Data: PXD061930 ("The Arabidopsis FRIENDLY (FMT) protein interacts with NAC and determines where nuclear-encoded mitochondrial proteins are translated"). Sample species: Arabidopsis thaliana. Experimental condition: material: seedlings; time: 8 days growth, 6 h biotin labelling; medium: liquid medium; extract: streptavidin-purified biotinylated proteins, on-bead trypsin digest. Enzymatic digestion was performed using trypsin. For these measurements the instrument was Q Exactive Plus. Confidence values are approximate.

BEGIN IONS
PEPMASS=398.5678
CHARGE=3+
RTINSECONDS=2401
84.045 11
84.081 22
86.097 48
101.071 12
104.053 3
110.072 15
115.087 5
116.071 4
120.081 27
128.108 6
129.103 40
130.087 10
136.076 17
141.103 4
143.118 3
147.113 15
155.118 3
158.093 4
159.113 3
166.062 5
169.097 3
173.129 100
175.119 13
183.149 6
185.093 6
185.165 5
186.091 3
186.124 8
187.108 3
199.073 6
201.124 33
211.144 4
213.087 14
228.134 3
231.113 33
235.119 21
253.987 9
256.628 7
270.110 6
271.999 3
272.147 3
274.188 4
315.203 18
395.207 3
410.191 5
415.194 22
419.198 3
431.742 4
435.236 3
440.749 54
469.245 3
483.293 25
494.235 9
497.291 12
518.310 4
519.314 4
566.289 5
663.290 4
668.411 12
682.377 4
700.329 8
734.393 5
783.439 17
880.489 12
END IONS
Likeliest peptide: TVLPDGKPAPAK
ID confidence: high
Not ruled out: n/a
Mods: none; Elemental formula: C54H92N14O16; Calculated mass: 1192.6816 Da; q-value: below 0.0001; Observed mass: 1192.682 Da
Peak assignments: imm. K-NH3 at 84.081, imm. L/I at 86.097, y1-H2O at 129.103, y1-NH3 at 130.087, PA-CO internal at 141.103, y1 at 147.113, PA internal at 169.097, a2 at 173.129, LP-CO internal at 183.149, PD-CO internal at 185.093, GK internal at 186.124, b2 at 201.124, LP internal at 211.144, PD internal at 213.087, PDG internal at 270.110, y3 at 315.203, b9-NH3++ at 431.742, y9++ at 440.749, y5 at 483.293, y10++ at 497.291, y7 at 668.411, y8 at 783.439, y9 at 880.489